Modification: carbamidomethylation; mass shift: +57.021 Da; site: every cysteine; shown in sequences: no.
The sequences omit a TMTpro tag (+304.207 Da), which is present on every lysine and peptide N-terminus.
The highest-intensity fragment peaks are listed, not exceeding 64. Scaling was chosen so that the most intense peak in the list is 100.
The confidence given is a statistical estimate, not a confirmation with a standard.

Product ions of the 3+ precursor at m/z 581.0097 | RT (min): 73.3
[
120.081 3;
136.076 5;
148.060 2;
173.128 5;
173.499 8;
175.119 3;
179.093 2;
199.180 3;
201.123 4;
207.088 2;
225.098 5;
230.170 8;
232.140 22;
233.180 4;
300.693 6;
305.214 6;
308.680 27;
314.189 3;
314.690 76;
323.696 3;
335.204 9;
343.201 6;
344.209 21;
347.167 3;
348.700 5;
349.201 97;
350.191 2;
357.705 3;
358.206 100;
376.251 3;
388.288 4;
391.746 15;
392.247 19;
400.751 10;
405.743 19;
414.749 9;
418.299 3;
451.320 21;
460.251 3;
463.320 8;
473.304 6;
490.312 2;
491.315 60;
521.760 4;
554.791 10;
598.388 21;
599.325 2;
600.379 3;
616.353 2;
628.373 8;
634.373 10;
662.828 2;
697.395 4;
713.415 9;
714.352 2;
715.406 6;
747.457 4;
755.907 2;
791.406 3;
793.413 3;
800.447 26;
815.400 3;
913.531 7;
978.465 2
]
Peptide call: SVHSLISDFK
Confidence in the match: confident, 99%
Modifications: only the fixed ones | Formula: C67[13C]14H131N15[15N]4O22 | Monoisotopic mass: 1740.0067 Da | Error: +0.3 ppm | Bonds covered: 9 of 9 | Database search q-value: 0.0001 | Species: Rattus norvegicus | Observed mass: 1740.007 Da | Residues whose order the peaks leave open: none
Ions assigned:
y1	451.32
y2	598.39
y3	713.42
y4	800.45
y5	913.53
b1	392.25
b2	491.32
b3	628.37
b3^2	314.69
b4	715.41
b4^2	358.21
b5^2	414.75
y3-NH3^2	348.70
b2-H2O	473.30
b4-H2O	697.40
b4-H2O^2	349.20
b5-H2O^2	405.74
a2	463.32
a3	600.38
int SL-CO	173.13
int SL	201.12
int HS-H2O	207.09
int HS	225.10
imm(F)	120.08
cleaved tag	305.21
Further peaks fit a co-eluting peptide: ITDLYTDLRDGR/3 at m/z 581.32, with y1 175.12, y2 232.14, y3 347.17, y5 616.35, b3 634.37, b4 747.46

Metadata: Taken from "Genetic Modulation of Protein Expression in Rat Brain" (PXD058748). In terms of species, the sample is from Rattus norvegicus. Proteins were subjected to digestion with trypsin. The fragmentation method was HCD, and the measurements were made on Orbitrap Fusion.